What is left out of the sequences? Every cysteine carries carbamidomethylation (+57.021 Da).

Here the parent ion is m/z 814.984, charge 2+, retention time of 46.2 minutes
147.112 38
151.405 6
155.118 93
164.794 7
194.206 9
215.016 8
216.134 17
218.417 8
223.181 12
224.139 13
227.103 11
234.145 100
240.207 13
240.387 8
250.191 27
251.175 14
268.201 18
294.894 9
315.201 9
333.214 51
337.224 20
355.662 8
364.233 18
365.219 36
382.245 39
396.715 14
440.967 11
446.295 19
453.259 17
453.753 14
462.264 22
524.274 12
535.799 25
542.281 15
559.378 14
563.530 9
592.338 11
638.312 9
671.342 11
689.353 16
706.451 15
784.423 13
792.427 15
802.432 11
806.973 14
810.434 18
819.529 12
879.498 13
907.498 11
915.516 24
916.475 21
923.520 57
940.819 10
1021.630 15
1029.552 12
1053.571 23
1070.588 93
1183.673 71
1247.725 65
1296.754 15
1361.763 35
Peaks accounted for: 147.112 y1 +K, 234.145 y2 +S, 333.214 y3 +V, 446.295 y4 +I, 559.378 y5 +L, 706.451 y6 +F, 819.529 y7 +L, 1021.630 y9 +TT, 1247.725 y11 +PE, 1361.763 y12 +N, 155.118 b1 +[Delta:H(2)C(2)]-K, 268.201 b2 +L, 382.245 b3 +N, 810.434 b7, 923.520 b8 +L, 462.264 b8++, 1070.588 b9 +F, 535.799 b9++, 1183.673 b10 +L, 592.338 b10++, 1296.754 b11 +I, 216.134 y2-H2O, 315.201 y3-H2O, 250.191 b2-H2O, 251.175 b2-NH3, 364.233 b3-H2O, 365.219 b3-NH3, 792.427 b7-H2O, 396.715 b7-H2O++, 453.259 b8-H2O++, 453.753 b8-NH3++, 1053.571 b9-NH3, 240.207 a2, 227.103 PE internal, 542.281 PETTL internal, 689.353 PETTLF internal
Candidate: [Delta:H(2)C(2)]-KLNPETTLFLIVSK, probability 0.90
Calculated monoisotopic mass: 1627.9549 Da; Cleavages seen: 11 of 13; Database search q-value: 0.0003; Protein: Glucose-6-phosphate isomerase (pgi, A5FLZ7)

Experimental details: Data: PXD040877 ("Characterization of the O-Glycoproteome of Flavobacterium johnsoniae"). Derived from Flavobacterium johnsoniae UW101. Sample conditions: strain: UW101; extract: SDS-PAGE gel bands, trypsin digest. The proteins underwent trypsin digestion. The instrument used was Orbitrap Fusion Lumos.